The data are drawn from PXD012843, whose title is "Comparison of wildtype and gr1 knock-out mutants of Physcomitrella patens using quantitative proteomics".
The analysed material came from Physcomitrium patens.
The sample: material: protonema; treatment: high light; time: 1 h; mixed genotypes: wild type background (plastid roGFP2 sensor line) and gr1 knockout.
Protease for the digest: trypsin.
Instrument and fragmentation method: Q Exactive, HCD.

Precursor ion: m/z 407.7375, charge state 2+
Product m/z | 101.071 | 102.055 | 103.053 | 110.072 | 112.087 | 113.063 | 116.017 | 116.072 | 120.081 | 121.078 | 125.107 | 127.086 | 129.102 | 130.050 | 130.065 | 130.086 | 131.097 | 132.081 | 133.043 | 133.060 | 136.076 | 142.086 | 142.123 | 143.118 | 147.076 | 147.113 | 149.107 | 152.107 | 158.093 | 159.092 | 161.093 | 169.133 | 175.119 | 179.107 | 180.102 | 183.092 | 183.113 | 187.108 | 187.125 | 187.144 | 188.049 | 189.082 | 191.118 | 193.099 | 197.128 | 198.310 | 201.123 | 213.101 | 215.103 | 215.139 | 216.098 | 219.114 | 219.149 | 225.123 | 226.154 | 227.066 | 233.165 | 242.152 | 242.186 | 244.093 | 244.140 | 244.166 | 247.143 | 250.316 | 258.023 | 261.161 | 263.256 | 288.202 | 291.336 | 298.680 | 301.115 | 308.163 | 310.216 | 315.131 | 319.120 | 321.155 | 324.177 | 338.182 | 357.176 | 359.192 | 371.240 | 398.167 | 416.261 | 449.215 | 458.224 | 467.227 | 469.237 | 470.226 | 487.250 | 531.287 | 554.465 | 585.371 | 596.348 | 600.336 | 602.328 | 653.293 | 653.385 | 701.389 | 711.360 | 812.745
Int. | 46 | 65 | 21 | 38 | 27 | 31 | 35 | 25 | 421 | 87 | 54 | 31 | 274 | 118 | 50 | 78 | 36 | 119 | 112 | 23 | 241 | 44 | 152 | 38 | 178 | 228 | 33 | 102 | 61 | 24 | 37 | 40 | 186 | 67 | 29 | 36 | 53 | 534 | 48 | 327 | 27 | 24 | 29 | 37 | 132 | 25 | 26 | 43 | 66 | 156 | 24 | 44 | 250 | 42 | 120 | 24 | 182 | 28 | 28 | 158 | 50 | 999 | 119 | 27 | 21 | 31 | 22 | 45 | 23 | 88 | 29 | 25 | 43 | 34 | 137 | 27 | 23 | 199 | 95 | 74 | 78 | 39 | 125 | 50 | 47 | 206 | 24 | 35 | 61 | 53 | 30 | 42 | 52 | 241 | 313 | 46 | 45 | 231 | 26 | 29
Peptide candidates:
#1 LTIQDPK | 0.98
Elemental formula: C36H63N9O12
Precursor error: +1.0 ppm
Bond coverage: 6 of 6
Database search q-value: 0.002
Peak identities: immonium Q 101.07, y_1-H2O 129.10, y_1-NH3 130.09, y_1 147.11, a_2 187.14, b_2-H2O 197.13, b_2 215.14, y_2-H2O 226.15, y_2 244.17, b_3-H2O 310.22, int(IQD) 357.18, y_3 359.19, int(TIQD) 458.22, y_4-H2O 469.24, y_4-NH3 470.23, y_4 487.25, y_5 600.34, y_6 701.39